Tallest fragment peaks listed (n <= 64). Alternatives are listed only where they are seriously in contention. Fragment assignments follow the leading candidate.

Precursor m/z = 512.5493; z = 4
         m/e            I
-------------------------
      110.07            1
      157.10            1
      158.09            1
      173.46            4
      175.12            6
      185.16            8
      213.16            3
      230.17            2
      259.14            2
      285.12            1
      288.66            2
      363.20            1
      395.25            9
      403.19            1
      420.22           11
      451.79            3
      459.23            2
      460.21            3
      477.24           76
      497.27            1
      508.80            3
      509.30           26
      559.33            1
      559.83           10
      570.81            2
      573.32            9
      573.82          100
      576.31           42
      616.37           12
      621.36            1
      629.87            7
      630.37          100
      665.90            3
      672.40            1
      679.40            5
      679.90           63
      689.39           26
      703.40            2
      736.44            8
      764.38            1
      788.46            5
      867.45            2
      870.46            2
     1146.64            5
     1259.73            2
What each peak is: 157.10 (internal-VG), 158.09 (y1-NH3), 175.12 (y1), 185.16 (internal-IV-CO), 213.16 (internal-IV), 230.17 (cleaved tag), 259.14 (y2-NH3), 288.66 (y6++), 363.20 (y3), 395.25 (b3++), 403.19 (y4-NH3), 420.22 (y4), 451.79 (b4++), 459.23 (y5-H2O), 460.21 (y5-NH3), 477.24 (y5), 509.30 (b5++), 573.82 (b6++), 576.31 (y6), 621.36 (b7-H2O++), 630.37 (b7++), 679.90 (b8++), 689.39 (y7), 736.44 (b9++), 788.46 (y8), 1146.64 (b6), 1259.73 (b7)
Top candidate: (+229.16)-K(+229.16)SDIDEIVLVGGSTR
Probability correct: 99%
Close rivals: n/a
Modified residues: a TMT 6/10/11-plex tag on the N-terminus and a TMT 6/10/11-plex tag on K1 | Molecular formula: C83[13C]8H157N21[15N]2O29 | Matched intensity: 88% | Protein match: Endoplasmic reticulum chaperone BiP (HSPA5, P11021) | Protein's organism: Homo sapiens | Neutral mass: 2046.168 Da

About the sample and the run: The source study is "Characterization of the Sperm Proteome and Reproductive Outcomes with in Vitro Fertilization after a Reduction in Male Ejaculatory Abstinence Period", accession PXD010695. Taxonomy: Homo sapiens. Sample conditions: material: sperm from semen; clinical group: normal. Protein cleavage by trypsin. Acquired on Orbitrap Fusion with HCD.